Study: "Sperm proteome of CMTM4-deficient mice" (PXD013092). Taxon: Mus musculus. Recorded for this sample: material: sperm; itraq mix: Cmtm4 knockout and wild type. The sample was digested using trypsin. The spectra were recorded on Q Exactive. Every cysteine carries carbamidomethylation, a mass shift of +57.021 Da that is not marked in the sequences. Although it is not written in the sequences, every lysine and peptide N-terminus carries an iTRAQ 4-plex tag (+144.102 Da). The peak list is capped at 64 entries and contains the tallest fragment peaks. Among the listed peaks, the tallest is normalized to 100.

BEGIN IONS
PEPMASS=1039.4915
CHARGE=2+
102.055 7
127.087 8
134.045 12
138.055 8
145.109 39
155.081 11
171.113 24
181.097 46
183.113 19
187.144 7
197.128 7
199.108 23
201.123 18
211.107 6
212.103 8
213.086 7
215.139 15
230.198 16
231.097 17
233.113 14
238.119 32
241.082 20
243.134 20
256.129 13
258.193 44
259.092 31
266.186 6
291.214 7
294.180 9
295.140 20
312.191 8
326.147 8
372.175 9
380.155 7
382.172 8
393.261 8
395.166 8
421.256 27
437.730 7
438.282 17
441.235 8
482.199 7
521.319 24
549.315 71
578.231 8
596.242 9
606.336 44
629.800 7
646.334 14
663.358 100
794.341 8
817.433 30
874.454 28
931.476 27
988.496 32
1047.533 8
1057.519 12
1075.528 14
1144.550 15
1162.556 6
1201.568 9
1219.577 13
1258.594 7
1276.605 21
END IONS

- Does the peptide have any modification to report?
  No, none to report.

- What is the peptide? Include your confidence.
  LYQGGPGGGGSSGGPTIEEVD, probability 99%

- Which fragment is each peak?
  E immonium at 102.055, int. GP-CO at 127.087, y1 at 134.045, tag ion at 145.109, int. GP at 155.081, int. PT-CO at 171.113, int. PT-H2O at 181.097, int. TI-CO at 187.144, int. TI-H2O at 197.128, int. PT at 199.108, int. GGP at 212.103, int. TI at 215.139, a1 at 230.198, int. EE-CO at 231.097, y2 at 233.113, int. GPT-H2O at 238.119, int. EE-H2O at 241.082, int. IE at 243.134, int. GPT at 256.129, b1 at 258.193, int. EE at 259.092, int. PTI-H2O at 294.180, int. PTI at 312.191, int. PGGGG at 326.147, int. IEE at 372.175, a2 at 393.261, b2 at 421.256, int. PTIE at 441.235, a3 at 521.319, b3 at 549.315, b4 at 606.336, b5-NH3 at 646.334, b5 at 663.358, b7 at 817.433, b8 at 874.454, b9 at 931.476, b10 at 988.496, a11 at 1047.533, b11-H2O at 1057.519, b11 at 1075.528, b12-H2O at 1144.550, b12 at 1162.556, b13-H2O at 1201.568, b13 at 1219.577, b14-H2O at 1258.594, b14 at 1276.605